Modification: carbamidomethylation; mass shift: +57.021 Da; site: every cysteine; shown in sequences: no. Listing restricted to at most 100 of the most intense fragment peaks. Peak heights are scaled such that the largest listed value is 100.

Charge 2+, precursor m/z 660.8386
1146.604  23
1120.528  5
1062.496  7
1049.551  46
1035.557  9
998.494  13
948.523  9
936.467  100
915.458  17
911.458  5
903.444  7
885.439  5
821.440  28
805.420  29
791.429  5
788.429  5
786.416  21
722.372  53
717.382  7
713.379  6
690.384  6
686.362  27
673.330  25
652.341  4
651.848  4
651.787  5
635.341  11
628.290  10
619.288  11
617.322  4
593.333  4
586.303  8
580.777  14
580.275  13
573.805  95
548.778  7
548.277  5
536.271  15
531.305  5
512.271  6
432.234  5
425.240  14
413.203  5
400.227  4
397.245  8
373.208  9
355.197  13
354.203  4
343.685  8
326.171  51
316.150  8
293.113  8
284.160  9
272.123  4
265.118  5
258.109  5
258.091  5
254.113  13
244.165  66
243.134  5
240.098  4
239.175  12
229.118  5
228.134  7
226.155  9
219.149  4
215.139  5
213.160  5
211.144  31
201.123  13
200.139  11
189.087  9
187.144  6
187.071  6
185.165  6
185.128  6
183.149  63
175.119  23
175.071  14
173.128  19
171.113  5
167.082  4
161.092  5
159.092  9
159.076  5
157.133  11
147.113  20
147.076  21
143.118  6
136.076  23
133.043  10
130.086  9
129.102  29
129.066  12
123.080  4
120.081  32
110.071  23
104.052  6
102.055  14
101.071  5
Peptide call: SSPLDVSVYEPK (0.99)
Elemental formula: C59H93N13O21 | Theoretical neutral mass: 1319.6609 Da | Share of listed intensity explained: 48% | Bonds covered: 11 of 11 | Precursor neutral mass: 1319.663 Da | Stretches of unproven order: none
Identified fragments: 102.055 = E immonium; 129.102 = y1-H2O; 130.086 = y1-NH3; 136.076 = Y immonium; 147.076 = a2; 147.113 = y1; 175.071 = b2; 226.155 = y2-H2O; 244.165 = y2; 254.113 = b3-H2O; 272.123 = b3; 326.171 = int PLD; 355.197 = y3-H2O; 373.208 = y3; 413.203 = int SPLD; 425.240 = int PLDV; 512.271 = int PLDVS; 536.271 = y4; 573.805 = y10 2+; 617.322 = y11 2+; 635.341 = y5; 722.372 = y6; 821.440 = y7; 936.467 = y8; 1049.551 = y9; 1146.604 = y10

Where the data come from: Peptides were generated by digestion with trypsin. How were the spectra acquired? On Orbitrap Exploris 480, using HCD.